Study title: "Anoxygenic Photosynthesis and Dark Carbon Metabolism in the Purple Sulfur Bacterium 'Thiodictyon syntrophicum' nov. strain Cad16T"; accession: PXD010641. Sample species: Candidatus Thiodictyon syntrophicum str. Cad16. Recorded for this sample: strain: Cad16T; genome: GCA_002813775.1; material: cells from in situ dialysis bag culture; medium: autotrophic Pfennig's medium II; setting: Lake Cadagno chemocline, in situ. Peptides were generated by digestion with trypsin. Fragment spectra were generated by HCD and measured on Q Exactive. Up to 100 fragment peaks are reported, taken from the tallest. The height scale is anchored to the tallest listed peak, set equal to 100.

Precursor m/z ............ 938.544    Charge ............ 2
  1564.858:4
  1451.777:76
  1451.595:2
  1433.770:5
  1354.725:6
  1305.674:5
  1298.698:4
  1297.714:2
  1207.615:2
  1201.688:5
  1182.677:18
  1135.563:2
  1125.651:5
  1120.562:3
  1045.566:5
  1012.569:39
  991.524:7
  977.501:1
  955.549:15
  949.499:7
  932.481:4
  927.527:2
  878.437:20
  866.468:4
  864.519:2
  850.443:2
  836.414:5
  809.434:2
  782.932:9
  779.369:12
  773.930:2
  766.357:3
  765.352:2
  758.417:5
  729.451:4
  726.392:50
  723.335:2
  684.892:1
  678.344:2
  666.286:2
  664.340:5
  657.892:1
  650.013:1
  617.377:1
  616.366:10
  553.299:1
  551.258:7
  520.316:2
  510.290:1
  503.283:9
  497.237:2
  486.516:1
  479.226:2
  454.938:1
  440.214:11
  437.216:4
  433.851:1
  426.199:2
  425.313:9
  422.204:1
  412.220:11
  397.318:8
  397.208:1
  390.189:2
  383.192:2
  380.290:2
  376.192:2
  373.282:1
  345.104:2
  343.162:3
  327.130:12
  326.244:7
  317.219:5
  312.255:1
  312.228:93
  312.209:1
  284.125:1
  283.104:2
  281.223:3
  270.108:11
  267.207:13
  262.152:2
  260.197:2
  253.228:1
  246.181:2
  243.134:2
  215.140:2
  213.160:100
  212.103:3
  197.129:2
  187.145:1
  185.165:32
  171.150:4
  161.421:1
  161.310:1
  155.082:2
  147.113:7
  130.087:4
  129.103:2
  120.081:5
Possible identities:
1) VLVLPGDGIGPEIIGEAVK, probability 0.99
PTMs: none; Chemical formula: C86H146N20O26; Backbone bonds with an ion: 14 of 18; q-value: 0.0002; Protein match: 3-isopropylmalate dehydrogenase (leuB, A0A2K8U746); Location: 5-23
Peaks accounted for: 129.103: y1-H2O; 130.087: y1-NH3; 147.113: y1; 155.082: PG internal; 185.165: a2; 213.160: b2; 215.140: EI-CO internal; 243.134: EI internal; 246.181: y2; 270.108: PGD internal; 284.125: GPE internal; 312.228: b3; 317.219: y3; 326.244: LVL internal; 327.130: PGDG internal; 343.162: GDGI internal; 383.192: LPGD internal; 397.208: IGPE internal; 397.318: a4; 425.313: b4; 440.214: PGDGI internal; 497.237: PGDGIG internal; 503.283: y5; 510.290: PEIIG internal; 616.366: y6; 726.392: y15++; 729.451: y7; 773.930: y16-H2O++; 782.932: y16++; 864.519: b9; 955.549: y9; 1012.569: y10; 1125.651: y11; 1182.677: y12; 1354.725: y14; 1433.770: y15-H2O; 1451.777: y15; 1564.858: y16